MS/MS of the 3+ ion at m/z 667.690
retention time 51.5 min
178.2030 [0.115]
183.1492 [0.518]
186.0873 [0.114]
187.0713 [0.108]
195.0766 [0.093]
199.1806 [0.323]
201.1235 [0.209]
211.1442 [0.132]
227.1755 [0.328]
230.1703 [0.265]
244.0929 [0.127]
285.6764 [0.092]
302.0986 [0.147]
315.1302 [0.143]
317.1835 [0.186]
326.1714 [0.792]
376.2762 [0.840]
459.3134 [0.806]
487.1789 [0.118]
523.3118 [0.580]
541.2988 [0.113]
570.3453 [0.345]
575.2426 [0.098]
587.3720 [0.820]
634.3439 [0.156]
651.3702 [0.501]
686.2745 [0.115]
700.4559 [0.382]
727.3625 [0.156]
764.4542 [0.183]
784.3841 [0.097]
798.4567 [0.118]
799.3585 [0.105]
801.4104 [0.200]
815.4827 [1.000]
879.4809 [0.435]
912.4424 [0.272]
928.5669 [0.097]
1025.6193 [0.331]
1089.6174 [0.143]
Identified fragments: y1 +K[TMT6plex] at 376.2762; y2 +M[Oxidation] at 523.3118; y3 +Q at 651.3702; y4 +I at 764.4542; y5 +D at 879.4809; y7 +PI at 1089.6174; b2 +IL at 227.1755; b5 +AQD at 541.2988; b7 +GE at 727.3625; b8 +G at 784.3841; b9 +Q at 912.4424; y2-CH4SO at 459.3134; y3-CH4SO at 587.3720; y3-NH3 at 634.3439; y4-CH4SO at 700.4559; y5-CH4SO at 815.4827; y6-CH4SO at 928.5669; y7-CH4SO at 1025.6193; a2 at 199.1806; internal GEG at 244.0929; internal DGE at 302.0986; internal AQD at 315.1302; internal PID at 326.1714; intact tag at 230.1703
Proposed peptides:
1. ILAQDGEGQPIDIQM[Oxidation]K[TMT6plex] | 99%
PTMs: oxidation on M15 and a TMT 6/10/11-plex tag on K16 | Calculated mass: 2000.0451 Da | Explained intensity: 77% | Backbone bonds with an ion: 10 of 15 | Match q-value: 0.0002 | Protein: Filamin-B (Flnb, Q80X90) | Location: 682-697 | Order not fixed by the main ion series: A3-D5, G6-E7, P10-I11

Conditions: The specimen is from Mus musculus. Sample details: run type: fraction series; material: liver; genotype: Hlcs floxed; time: 24 h fasted; tmt mix: eGFP-injected control and iCre-injected Hlcs liver knockout; fraction: 19. Enzyme used for proteolysis: trypsin. Spectra were acquired by HCD fragmentation; the instrument was Orbitrap Fusion Lumos.